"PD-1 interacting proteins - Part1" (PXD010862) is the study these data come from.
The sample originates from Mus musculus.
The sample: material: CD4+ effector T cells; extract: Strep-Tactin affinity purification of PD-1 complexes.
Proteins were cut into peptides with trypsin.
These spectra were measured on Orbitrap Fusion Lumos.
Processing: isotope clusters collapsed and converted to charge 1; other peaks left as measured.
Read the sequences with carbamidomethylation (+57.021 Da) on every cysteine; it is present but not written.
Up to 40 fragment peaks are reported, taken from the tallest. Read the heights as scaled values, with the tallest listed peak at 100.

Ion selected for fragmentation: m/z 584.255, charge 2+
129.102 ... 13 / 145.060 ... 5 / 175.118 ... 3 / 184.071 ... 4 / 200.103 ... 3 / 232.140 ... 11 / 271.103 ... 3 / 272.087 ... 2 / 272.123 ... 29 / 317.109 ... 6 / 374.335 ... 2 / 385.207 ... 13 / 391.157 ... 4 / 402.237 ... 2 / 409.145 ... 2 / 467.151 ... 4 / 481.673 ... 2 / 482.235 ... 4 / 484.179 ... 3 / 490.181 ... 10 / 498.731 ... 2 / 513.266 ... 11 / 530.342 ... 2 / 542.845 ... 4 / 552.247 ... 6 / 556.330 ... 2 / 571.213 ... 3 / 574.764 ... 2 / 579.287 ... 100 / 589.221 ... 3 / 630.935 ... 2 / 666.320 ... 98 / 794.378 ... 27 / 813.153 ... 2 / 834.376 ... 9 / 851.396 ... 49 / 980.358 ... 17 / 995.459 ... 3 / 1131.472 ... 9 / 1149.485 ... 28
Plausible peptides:
- GSGS(fo)GQSPSYGR (probable, 85%)
Share of listed intensity explained: 71%; Bonds covered: 8 of 11; Source protein: Hornerin (HRNR, Q86YZ3); Position in protein: 897-908; Measured neutral mass: 1166.495 Da
Interpreted peaks:
145.060 → b2
175.118 → y1
184.071 → b3-H2O
232.140 → y2
272.123 → int. SPS
317.109 → b4
482.235 → y4
484.179 → b6-H2O
571.213 → b7-H2O
579.287 → y5
589.221 → b7
666.320 → y6
794.378 → y7
834.376 → y8-NH3
851.396 → y8